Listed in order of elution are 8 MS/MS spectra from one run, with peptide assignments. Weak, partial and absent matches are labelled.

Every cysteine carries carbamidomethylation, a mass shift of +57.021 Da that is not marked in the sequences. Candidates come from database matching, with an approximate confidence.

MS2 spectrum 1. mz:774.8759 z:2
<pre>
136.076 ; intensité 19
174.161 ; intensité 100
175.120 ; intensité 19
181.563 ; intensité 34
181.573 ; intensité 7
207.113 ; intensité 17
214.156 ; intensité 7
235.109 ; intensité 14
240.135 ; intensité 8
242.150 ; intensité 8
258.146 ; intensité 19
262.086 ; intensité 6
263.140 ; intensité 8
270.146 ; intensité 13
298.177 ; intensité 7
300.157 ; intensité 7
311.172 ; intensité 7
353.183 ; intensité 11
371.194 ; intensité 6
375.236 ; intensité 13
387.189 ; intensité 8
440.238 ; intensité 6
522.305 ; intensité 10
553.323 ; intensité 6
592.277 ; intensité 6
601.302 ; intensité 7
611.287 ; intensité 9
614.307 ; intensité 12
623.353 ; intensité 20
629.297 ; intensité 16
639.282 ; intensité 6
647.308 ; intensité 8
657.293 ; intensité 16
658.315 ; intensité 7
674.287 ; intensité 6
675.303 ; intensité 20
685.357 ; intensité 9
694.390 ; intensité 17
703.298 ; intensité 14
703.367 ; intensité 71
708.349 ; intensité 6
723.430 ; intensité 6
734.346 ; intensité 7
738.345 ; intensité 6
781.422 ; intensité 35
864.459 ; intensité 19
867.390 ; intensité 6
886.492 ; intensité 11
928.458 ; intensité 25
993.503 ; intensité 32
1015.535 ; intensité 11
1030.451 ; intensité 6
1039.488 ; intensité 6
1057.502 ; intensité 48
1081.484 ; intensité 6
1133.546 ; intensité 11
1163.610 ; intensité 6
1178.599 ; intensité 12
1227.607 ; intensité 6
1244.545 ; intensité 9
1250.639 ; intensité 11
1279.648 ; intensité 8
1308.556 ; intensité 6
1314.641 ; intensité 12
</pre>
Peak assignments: 175.120: y1 +R; 375.236: y3 +SL; 522.305: y4 +F; 623.353: y5 +T; 694.390: y6 +A; 781.422: y7 +S; 928.458: y8 +M[Oxidation]; 1057.502: y9 +E; 1227.607: y10 +K[Acetyl]; 614.307: y10++; 1314.641: y11 +S; 235.109: b2 +YA; 864.459: y8-CH4SO; 993.503: y9-CH4SO; 1039.488: y9-H2O; 1163.610: y10-CH4SO; 1250.639: y11-CH4SO; 207.113: a2; 387.189: int. SK[Acetyl]E; 136.076: imm Y
Peptide call: YASK[Acetyl]EM[Oxidation]SATFSLR
Match confidence: secure

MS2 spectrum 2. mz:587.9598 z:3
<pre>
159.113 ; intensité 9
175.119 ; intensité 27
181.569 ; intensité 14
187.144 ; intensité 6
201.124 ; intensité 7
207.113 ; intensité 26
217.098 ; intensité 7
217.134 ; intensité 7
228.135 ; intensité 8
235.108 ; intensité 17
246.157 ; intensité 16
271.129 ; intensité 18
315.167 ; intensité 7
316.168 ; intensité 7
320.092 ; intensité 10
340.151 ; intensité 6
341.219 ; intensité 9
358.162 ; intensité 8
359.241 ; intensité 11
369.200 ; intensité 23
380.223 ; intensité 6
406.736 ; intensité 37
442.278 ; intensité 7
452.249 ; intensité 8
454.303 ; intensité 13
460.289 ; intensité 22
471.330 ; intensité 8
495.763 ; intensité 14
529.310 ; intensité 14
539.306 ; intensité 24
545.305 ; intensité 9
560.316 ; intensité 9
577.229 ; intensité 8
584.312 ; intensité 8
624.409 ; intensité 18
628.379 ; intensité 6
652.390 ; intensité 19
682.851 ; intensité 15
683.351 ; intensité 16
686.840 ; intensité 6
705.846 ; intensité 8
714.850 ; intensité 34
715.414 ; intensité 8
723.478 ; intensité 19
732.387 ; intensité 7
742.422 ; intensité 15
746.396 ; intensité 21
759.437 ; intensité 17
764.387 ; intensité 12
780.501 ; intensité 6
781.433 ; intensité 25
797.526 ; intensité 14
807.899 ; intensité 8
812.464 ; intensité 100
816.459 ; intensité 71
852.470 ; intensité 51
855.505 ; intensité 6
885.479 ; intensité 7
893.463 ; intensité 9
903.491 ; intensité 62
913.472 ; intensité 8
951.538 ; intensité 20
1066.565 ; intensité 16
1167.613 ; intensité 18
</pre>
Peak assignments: 175.119: y1 +R; 369.200: y3 +GH; 539.306: y4 +K[Acetyl]; 652.390: y5 +I; 781.433: y6 +E; 852.470: y7 +A; 951.538: y8 +V; 1066.565: y9 +D; 1167.613: y10 +T; 584.312: y10++; 714.850: y13++ +GGM[Oxidation]; 764.387: y14++ +V; 807.899: y15++ +S; 235.108: b2 +FS; 682.851: y13-CH4SO++; 705.846: y13-H2O++; 732.387: y14-CH4SO++; 217.098: b2-H2O; 316.168: b3-H2O; 207.113: a2; 341.219: int. IK[Acetyl]G; 683.351: y13-CH4SO++ iso1
Peptide call: FSVGGM[Oxidation]TDVAEIK[Acetyl]GHR
Match confidence: secure

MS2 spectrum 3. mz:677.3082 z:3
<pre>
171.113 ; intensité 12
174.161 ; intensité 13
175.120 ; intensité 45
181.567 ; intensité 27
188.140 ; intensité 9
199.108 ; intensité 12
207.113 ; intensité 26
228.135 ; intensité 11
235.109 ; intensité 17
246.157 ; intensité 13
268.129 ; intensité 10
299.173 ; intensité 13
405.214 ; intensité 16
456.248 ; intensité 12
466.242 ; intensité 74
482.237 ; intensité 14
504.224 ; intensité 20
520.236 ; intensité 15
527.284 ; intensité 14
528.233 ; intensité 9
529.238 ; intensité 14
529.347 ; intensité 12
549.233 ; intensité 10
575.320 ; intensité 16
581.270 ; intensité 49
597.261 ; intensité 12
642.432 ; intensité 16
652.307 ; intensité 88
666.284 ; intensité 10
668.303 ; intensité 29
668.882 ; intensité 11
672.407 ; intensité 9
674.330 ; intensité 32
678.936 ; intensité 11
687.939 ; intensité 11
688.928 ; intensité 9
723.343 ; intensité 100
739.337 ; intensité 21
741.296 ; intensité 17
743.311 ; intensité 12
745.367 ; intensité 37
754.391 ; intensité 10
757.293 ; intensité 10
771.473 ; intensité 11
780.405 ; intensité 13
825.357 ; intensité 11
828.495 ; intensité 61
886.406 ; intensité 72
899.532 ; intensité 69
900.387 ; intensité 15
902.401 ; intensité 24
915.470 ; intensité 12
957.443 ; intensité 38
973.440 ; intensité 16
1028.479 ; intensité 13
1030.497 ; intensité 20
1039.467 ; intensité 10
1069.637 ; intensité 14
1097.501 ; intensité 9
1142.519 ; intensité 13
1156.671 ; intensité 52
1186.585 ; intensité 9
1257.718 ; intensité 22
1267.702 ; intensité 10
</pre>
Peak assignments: 175.120: y1 +R; 482.237: y4 +GYS; 597.261: y5 +D; 668.303: y6 +A; 739.337: y7 +A; 902.401: y8 +Y; 973.440: y9 +A; 741.296: b7-H2O; 1039.467: b10-H2O
Peptide call: WAGNSNELNAAYAADGYSR
Match confidence: probable

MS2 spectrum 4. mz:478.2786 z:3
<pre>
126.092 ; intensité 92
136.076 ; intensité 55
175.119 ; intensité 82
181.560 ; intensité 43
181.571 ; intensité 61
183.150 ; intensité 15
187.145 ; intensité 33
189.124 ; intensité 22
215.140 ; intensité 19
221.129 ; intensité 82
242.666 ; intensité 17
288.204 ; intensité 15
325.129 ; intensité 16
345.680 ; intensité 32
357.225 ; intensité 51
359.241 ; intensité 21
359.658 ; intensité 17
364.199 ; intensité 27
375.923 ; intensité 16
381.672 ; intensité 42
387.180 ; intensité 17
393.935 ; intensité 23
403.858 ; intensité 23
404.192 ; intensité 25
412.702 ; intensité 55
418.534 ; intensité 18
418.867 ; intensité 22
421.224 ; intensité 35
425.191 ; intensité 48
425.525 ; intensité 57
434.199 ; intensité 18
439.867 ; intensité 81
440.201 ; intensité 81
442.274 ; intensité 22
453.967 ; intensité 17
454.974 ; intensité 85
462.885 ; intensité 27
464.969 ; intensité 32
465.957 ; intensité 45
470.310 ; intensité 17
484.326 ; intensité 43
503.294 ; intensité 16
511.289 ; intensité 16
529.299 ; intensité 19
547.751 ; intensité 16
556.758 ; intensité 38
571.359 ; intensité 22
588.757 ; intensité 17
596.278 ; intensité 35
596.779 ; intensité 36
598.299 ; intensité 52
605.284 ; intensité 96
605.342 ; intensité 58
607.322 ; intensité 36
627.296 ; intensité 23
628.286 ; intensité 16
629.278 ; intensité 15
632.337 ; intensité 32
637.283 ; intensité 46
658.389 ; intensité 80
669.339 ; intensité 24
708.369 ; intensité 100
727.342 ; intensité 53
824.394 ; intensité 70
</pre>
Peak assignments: 175.119: y1 +R; 484.326: y4 +PIV; 242.666: y4++; 571.359: y5 +S; 658.389: y6 +S; 529.299: b4; 511.289: b4-H2O; 126.092: imm K(ac)-NH3
Peptide call: TK[Acetyl]K[Acetyl]SFVSSPIVR
Match confidence: favoured
Other candidates: [Acetyl]-TKK[Acetyl]SFVSSPIVR [outside chance]; [Acetyl]-TK[Acetyl]KSFVSSPIVR [outside chance]

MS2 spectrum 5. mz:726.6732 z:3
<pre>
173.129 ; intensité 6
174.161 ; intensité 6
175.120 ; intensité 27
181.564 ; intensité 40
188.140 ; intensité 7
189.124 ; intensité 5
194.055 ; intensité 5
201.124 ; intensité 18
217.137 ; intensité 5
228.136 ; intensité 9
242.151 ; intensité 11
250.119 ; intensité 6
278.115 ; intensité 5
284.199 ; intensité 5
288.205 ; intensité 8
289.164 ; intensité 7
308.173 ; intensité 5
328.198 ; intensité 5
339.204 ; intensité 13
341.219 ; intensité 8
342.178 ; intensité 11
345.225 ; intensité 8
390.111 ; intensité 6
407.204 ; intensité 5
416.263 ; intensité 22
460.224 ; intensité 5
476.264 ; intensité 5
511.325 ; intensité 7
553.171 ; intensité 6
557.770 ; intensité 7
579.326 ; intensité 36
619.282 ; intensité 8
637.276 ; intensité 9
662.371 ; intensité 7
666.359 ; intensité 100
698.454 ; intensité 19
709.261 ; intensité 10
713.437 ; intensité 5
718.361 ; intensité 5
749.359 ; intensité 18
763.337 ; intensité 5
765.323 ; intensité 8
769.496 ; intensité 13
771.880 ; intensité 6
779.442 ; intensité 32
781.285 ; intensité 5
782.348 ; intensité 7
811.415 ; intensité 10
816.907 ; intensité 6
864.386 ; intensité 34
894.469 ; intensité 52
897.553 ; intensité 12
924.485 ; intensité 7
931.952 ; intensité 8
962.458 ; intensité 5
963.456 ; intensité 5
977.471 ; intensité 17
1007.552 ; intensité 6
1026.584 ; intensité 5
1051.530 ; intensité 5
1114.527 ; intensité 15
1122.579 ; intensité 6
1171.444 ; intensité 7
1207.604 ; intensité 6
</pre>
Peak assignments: 175.120: y1 +R; 345.225: y2 +K[Acetyl]; 416.263: y3 +A; 579.326: y4 +Y; 666.359: y5 +S; 779.442: y6 +I; 894.469: y7 +D; 1007.552: y8 +L; 1122.579: y9 +D; 228.136: b2 +LN; 342.178: b3 +N; 619.282: b5 +YN; 782.348: b6 +Y; 1171.444: b10; 328.198: y2-NH3; 765.323: b6-NH3; 173.129: int. IS-CO; 201.124: int. IS; 242.151: int. AK[Acetyl]; 250.119: int. NY-CO; 278.115: int. NY; 390.111: int. GGCD
Peptide call: LNNYNYGGCDLDISYAK[Acetyl]R
Match confidence: secure

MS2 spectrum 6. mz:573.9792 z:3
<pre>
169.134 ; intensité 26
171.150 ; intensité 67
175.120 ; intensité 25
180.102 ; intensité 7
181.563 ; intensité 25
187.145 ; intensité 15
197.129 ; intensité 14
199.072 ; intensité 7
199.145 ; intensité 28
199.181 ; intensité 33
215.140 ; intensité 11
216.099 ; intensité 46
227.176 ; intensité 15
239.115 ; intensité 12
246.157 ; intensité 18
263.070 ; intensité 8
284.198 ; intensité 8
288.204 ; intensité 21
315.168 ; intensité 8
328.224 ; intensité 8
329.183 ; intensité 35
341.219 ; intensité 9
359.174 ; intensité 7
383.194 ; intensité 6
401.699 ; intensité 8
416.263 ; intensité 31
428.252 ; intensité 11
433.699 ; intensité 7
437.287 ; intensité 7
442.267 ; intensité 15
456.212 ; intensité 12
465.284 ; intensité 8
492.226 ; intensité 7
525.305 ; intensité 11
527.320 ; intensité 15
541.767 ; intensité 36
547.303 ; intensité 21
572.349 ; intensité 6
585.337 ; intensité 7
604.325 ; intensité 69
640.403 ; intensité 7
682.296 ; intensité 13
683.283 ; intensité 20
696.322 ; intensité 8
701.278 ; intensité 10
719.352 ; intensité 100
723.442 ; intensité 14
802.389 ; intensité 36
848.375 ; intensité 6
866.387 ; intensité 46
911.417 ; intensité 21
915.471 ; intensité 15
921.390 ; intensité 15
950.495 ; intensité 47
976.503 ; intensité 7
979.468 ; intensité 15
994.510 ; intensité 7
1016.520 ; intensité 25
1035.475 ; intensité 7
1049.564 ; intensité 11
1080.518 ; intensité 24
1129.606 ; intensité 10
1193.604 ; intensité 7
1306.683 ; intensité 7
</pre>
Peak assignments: 175.120: y1 +R; 246.157: y2 +A; 416.263: y3 +K[Acetyl]; 547.303: y4 +M; 604.325: y5 +G; 719.352: y6 +D; 866.387: y7 +M[Oxidation]; 433.699: y7++; 979.468: y8 +L; 1080.518: y9 +T; 1193.604: y10 +L; 1306.683: y11 +L; 199.145: b2 +VV; 527.320: b5 +SQL; 640.403: b6 +L; 802.389: y7-CH4SO; 848.375: y7-H2O; 401.699: y7-CH4SO++; 915.471: y8-CH4SO; 1016.520: y9-CH4SO; 1129.606: y10-CH4SO; 723.442: b7-H2O; 171.150: a2; 187.145: int. LT-CO; 197.129: int. LT-H2O; 199.181: int. LL-CO; 215.140: int. LT; 216.099: int. SQ; 227.176: int. LL; 263.070: int. M[Oxidation]D; 315.168: int. VSQ; 328.224: int. LLT; 329.183: int. SQL; 359.174: int. GMK[Acetyl]; 428.252: int. VSQL; 442.267: int. SQLL
Peptide call: VVSQLLTLM[Oxidation]DGMK[Acetyl]AR
Match confidence: secure

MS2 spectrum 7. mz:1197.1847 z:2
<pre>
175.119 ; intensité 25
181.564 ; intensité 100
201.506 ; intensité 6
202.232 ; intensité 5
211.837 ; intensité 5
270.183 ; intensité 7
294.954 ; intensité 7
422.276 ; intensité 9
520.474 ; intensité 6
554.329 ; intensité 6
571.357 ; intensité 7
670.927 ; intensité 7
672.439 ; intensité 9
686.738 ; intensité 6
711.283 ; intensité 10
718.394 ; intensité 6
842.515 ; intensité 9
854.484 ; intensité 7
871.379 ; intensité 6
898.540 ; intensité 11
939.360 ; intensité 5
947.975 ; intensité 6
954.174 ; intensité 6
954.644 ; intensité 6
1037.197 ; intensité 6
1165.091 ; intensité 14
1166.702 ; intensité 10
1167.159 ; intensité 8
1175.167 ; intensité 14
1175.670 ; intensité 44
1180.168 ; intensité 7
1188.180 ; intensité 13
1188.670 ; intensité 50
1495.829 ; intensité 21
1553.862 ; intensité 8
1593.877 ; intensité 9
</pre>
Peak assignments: 175.119: y1 +R; 672.439: y6; 898.540: y8 +PE; 571.357: b5; 842.515: b8 +GTI; 1166.702: b11 +GPK[Acetyl]; 1495.829: b14 +TNN; 554.329: b5-NH3; 1188.180: p-H2O++; 1188.670: p-NH3++
Peptide call: RTSIIGTIGPK[Acetyl]TNNPETLVALR
Match confidence: probable

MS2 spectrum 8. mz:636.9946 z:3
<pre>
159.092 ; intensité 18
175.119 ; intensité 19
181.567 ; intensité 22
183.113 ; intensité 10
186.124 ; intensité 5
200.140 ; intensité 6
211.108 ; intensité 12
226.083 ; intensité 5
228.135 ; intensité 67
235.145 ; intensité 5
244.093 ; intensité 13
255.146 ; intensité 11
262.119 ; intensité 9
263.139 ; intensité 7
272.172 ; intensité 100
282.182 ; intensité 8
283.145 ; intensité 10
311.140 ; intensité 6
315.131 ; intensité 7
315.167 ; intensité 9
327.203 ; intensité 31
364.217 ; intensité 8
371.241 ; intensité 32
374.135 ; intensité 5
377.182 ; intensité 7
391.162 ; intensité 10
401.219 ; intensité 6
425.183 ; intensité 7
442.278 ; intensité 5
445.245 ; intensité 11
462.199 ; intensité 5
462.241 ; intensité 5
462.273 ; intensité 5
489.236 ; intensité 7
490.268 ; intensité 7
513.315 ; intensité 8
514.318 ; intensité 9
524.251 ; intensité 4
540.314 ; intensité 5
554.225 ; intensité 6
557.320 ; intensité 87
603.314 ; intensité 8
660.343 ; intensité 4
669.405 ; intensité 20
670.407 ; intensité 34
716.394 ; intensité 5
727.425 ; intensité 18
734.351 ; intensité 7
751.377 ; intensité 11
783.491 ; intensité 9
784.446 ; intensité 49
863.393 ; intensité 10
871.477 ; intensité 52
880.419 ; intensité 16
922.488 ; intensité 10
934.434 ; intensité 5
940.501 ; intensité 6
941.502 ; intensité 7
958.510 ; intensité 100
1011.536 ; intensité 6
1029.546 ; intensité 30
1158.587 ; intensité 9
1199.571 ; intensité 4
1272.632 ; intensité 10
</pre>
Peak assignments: 175.119: y1 +R; 272.172: y2 +P; 371.241: y3 +V; 186.124: y3++; 557.320: y4 +W; 727.425: y5 +K[Acetyl]; 364.217: y5++; 784.446: y6 +G; 871.477: y7 +S; 958.510: y8 +S; 1029.546: y9 +A; 1158.587: y10 +E; 1272.632: y11 +N; 228.135: b2 +LN; 327.203: b3 +V; 490.268: b4 +Y; 751.377: b6 +FN; 880.419: b7 +E; 255.146: y2-NH3; 940.501: y8-H2O; 1011.536: y9-H2O; 211.108: b2-NH3; 734.351: b6-NH3; 863.393: b7-NH3; 934.434: b8-NH3; 200.140: a2; 462.273: a4; 226.083: int. NE-H2O; 235.145: int. VY-CO; 244.093: int. NE; 262.119: int. FN; 263.139: int. VY; 283.145: int. YF-CO; 311.140: int. YF; 315.131: int. NEA; 315.167: int. SGK[Acetyl]; 377.182: int. NVY; 391.162: int. FNE; 425.183: int. YFN; 462.199: int. FNEA; 524.251: int. NVYF; 554.225: int. YFNE; 159.092: imm W; 941.502: y8-H2O iso1
Peptide call: LNVYFNEASSGK[Acetyl]WVPR
Match confidence: secure

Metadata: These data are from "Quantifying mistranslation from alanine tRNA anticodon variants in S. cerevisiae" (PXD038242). The sample was prepared from Saccharomyces cerevisiae. Bead-beating lysis, reduction/alkylation, LysC digestion (or Sulfo-NHS acetylation plus trypsin for Lys variants), C18 stage-tip desalting; C18 nanoLC 95-min gradient, Orbitrap Eclipse data-dependent HCD MS/MS. The sample: material: cells; medium: medium lacking leucine and uracil. The proteins underwent trypsin digestion. Data were collected with HCD fragmentation on Orbitrap Eclipse.